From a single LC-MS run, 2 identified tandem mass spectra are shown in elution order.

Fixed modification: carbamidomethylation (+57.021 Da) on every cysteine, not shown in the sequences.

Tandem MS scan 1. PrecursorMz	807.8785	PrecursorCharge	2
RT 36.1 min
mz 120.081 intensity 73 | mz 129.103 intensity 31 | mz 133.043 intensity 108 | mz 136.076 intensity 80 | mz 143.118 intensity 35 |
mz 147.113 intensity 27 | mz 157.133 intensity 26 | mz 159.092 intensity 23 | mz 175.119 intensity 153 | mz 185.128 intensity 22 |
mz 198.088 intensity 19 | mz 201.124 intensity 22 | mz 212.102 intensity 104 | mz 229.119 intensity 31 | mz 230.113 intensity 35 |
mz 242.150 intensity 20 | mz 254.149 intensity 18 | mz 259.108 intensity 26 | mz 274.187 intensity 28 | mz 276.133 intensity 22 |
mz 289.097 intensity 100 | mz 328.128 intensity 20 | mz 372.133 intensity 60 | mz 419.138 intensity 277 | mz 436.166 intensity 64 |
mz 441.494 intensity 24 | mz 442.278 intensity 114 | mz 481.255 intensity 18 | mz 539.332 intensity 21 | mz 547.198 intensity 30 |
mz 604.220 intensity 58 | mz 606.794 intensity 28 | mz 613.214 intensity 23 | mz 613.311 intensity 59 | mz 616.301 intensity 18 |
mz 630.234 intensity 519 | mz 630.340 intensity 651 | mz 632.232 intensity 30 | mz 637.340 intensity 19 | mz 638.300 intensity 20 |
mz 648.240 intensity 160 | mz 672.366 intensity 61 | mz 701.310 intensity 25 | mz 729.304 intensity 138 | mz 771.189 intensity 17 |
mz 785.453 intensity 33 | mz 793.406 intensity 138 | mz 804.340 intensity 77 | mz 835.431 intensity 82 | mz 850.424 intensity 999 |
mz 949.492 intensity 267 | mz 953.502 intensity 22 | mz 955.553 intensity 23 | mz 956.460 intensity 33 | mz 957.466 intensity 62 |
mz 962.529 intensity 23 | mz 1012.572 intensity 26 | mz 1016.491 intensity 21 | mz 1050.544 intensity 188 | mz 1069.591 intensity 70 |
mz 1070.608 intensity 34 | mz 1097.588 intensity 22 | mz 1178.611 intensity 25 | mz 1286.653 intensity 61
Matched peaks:
ion	m/z
y1	175.119
y2	274.187
y5	630.340
y6	793.406
y7	850.424
y8	949.492
y9	1050.544
y10	1178.611
b2	276.133
b3	436.166
y5-NH3	613.311
b2-NH3	259.108
b3-NH3	419.138
b4-NH3	547.198
b5-NH3	648.240
b7-NH3	804.340
TV internal	201.124
QT-H2O internal	212.102
QT internal	230.113
CQ internal	289.097
imm. F	120.081
imm. C(cam)	133.043
imm. Y	136.076
Top hit: QFCQTVGYPCVVR selected as M+1
Confidence: 90%
Chemical formula: C70H108N20O20S2 | Bond coverage: 9 of 12 | Residues whose order the peaks leave open: Q1-F2, P9-V11

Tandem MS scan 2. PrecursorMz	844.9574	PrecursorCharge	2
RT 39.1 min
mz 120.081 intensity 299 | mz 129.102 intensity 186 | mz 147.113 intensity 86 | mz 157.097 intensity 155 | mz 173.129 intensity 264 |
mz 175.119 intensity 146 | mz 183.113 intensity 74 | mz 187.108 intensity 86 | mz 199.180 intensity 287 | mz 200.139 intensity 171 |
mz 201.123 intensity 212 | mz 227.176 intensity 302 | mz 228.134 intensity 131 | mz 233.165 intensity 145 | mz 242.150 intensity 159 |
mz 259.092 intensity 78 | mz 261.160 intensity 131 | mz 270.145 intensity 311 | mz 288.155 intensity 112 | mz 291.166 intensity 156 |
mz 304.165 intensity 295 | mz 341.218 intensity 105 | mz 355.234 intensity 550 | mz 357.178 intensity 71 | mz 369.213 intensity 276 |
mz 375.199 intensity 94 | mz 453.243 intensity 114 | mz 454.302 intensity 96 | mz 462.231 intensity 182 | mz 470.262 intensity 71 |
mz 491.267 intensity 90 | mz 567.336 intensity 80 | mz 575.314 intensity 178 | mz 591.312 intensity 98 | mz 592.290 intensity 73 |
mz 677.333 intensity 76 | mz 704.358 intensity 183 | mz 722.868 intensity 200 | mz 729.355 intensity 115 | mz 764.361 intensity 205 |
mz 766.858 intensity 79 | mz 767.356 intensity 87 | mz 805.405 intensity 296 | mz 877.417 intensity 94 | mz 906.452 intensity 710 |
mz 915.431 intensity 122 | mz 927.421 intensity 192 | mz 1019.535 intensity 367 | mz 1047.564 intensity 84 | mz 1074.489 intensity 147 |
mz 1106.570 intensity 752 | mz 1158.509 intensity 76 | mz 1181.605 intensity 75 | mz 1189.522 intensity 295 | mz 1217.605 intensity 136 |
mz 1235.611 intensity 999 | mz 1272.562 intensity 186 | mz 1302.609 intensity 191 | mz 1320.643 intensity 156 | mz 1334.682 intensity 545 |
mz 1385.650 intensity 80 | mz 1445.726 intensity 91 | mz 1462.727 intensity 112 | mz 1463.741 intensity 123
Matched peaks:
ion	m/z
y1	175.119
y2	304.165
y3	375.199
y4	462.231
y5	575.314
y6	704.358
y7	805.405
y8	906.452
y9	1019.535
y10	1106.570
y11	1235.611
y12	1334.682
y13	1462.727
b2	227.176
b3	355.234
b4	454.302
y11-H2O	1217.605
y13-H2O++	722.868
a2	199.180
SL-CO internal	173.129
SL-H2O internal	183.113
QV-CO internal	200.139
SL internal	201.123
QV internal	228.134
LQ internal	242.150
LQV internal	341.218
QVE internal	357.178
LQVE internal	470.262
y13 isotope	1463.741
Top hit: LLQVESLTTELSAER
Confidence: 99%
Chemical formula: C72H125N19O27 | Bond coverage: 13 of 14 | Residues whose order the peaks leave open: none

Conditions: The material is from Homo sapiens. Conditions of this sample: run type: fraction series; strain: Hep3B; material: cells; health: hepatocellular carcinoma; method: Q Exactive, data-dependent LC-MS/MS; fraction: fraction 8. Frag. method: HCD.